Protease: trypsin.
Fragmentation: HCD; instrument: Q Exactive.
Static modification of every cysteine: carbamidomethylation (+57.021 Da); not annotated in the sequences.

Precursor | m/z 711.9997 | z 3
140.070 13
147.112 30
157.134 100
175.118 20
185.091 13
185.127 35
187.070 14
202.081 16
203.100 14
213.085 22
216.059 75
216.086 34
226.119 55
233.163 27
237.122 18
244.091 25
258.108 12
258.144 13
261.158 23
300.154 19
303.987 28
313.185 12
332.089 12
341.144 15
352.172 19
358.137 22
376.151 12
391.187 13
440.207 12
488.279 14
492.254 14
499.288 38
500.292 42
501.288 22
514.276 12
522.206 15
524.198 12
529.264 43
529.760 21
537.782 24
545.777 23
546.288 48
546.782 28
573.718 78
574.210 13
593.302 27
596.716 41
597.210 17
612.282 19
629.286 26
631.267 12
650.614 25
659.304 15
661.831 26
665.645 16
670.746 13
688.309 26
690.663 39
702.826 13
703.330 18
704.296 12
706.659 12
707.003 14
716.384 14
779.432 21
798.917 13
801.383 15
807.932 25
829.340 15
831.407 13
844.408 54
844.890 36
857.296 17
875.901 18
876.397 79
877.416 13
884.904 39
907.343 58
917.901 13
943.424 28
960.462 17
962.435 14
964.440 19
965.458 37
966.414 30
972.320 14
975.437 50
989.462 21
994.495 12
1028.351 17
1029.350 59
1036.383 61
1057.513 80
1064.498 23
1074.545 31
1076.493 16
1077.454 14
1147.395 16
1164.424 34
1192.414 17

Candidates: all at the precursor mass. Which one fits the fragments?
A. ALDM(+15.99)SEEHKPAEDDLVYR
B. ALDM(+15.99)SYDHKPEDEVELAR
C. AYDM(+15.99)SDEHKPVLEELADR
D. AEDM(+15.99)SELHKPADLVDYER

Pick B, ALDM(+15.99)SYDHKPEDEVELAR. Matched b and y fragment ions: 6 for A, 15 for B, 1 for C and 1 for D.

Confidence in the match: 99%
Assignments: a2 (157.134), y1 (175.118), b2 (185.127), b3 (300.154), internal LDM(+15.99) (376.151), y4 (488.279), internal HKPE (492.254), y9++ (529.264), y10++ (593.302), y16+++ (650.614), y11++ (661.831), y17+++ (688.309), p-CH4SO+++ (690.663), y6 (716.384), y7 (831.407), y14++ (844.408), y15++ (917.901), y8-NH3 (943.424), y8 (960.462), y16-H2O++ (966.414), y16++ (975.437), y9 (1057.513), b9 (1077.454)